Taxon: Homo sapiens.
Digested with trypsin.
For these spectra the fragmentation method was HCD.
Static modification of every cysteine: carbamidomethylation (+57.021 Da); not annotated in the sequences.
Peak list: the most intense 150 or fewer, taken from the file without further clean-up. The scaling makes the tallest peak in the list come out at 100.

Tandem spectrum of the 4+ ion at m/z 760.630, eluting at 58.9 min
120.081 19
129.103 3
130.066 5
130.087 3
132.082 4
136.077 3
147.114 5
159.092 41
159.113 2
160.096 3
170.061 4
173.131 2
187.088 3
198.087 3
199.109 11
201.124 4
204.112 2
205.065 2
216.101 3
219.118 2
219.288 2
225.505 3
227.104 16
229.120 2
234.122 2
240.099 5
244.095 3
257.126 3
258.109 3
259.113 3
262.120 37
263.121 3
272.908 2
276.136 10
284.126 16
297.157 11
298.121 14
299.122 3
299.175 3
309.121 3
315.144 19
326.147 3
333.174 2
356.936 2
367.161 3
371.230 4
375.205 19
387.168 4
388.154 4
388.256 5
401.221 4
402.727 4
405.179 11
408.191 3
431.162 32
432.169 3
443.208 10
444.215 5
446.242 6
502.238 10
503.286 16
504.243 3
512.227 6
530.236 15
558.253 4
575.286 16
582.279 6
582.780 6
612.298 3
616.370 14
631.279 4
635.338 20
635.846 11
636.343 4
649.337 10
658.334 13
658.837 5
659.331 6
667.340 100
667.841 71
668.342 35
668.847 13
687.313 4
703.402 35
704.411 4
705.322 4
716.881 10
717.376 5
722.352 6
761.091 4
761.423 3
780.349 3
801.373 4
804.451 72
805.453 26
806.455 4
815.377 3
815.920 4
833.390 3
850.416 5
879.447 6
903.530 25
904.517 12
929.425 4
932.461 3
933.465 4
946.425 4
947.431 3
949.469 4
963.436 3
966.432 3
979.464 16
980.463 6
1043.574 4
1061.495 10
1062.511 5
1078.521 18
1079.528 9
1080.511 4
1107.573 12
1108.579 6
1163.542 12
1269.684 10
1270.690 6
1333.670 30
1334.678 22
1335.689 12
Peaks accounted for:
120.081 immonium F
129.103 y1-H2O
130.087 y1-NH3
147.114 y1
159.092 immonium W
160.096 immonium W iso1
173.131 int VT-CO
198.087 int QS-H2O
199.109 int PE-CO
201.124 int VT
205.065 int GM(+15.99)
216.101 int QS
227.104 int PE
229.120 int EV
234.122 a2
240.099 int QE-H2O
244.095 int DQ
257.126 int QQ
258.109 int QE
262.120 b2
263.121 b2 iso1
276.136 int FQ
284.126 int PEG
299.175 int NLA
371.230 y3-NH3
375.205 b3
387.168 int EFQ-H2O
388.256 y3
402.727 y7++
405.179 int EFQ
431.162 int PEGM(+15.99)
432.169 int PEGM(+15.99) iso1
443.208 int WQQ
444.215 int SLDQ
446.242 b4
503.286 y4
530.236 int WQQS
558.253 b5-NH3
575.286 b5
616.370 y5
631.279 int PEGM(+15.99)VT
635.338 y12-CH4SO++
635.846 y12-CH4SO++ iso1
636.343 y12-CH4SO++ iso2
658.334 y12-H2O++
658.837 y12-H2O++ iso1
667.340 y12++
667.841 y12++ iso1
668.342 y12++ iso2
668.847 y12++ iso3
703.402 y6
704.411 y6 iso1
705.322 b6-NH3
716.881 y13++
722.352 b6
804.451 y7
805.453 y7 iso1
806.455 y7 iso2
833.390 b7-NH3
850.416 b7
879.447 y16-H2O++
903.530 y8
979.464 b8
980.463 b8 iso1
1043.574 y10-CH4SO
1061.495 b9-NH3
1078.521 b9
1079.528 b9 iso1
1107.573 y10
1108.579 y10 iso1
1269.684 y12-CH4SO
1270.690 y12-CH4SO iso1
1333.670 y12
1334.678 y12 iso1
1335.689 y12 iso2
Top candidate: FNLAEFQEVWQQSVPEGM(+15.99)VTSLDQLK
Posterior probability: 99%
Calculated monoisotopic mass: 3038.4695 Da
Matched intensity: 81%
Bond coverage: 18 of 25
Species: Homo sapiens
Precursor neutral mass: 3038.491 Da
Residues whose order the peaks leave open: F1-N2, W10-S13, P15-E16, G17-M18, Q24-L25